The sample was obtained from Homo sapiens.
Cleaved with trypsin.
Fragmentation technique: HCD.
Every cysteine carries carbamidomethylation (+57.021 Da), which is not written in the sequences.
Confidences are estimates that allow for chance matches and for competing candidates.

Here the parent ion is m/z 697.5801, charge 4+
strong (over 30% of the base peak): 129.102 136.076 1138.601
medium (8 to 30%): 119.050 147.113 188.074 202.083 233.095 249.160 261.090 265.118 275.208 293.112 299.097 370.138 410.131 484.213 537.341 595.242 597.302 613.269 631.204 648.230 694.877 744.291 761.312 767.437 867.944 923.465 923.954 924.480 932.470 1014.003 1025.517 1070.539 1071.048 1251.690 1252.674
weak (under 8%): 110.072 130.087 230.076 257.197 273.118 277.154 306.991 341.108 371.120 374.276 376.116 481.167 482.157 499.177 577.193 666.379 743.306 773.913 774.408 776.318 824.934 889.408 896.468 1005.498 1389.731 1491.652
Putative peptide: MEDNSALYESTSAHIIEETEYVKK
Posterior probability: 99%
Mods: none | Chemical formula: C120H187N29O45S | Theoretical neutral mass: 2786.2957 Da | Intensity explained: 77% | Species: Homo sapiens | Precursor neutral mass: 2786.291 Da
Peak identities: y1 147.113; y2 275.208; y3 374.276; y4 537.341; y5 666.379; y6 767.437; y7 896.468; y8 1025.517; y9 1138.601; y10 1251.690; y11²⁺ 694.877; y13²⁺ 773.913; y15²⁺ 867.944; y16²⁺ 932.470; y17²⁺ 1014.003; y18²⁺ 1070.539; b2 261.090; b3 376.116; b5 577.193; b6 648.230; b7 761.312; y1-H2O 129.102; y1-NH3 130.087; y2-H2O 257.197; y16-H2O²⁺ 923.465; y16-NH3²⁺ 923.954; y17-NH3²⁺ 1005.498; b6-NH3 631.204; b7-H2O 743.306; b7-NH3 744.291; a2 233.095; internal-NS 202.083; internal-DN 230.076; internal-LY-CO 249.160; internal-YE-CO 265.118; internal-NSA 273.118; internal-LY 277.154; internal-YE 293.112; immonium H 110.072; immonium Y 136.076; y18²⁺+i 1071.048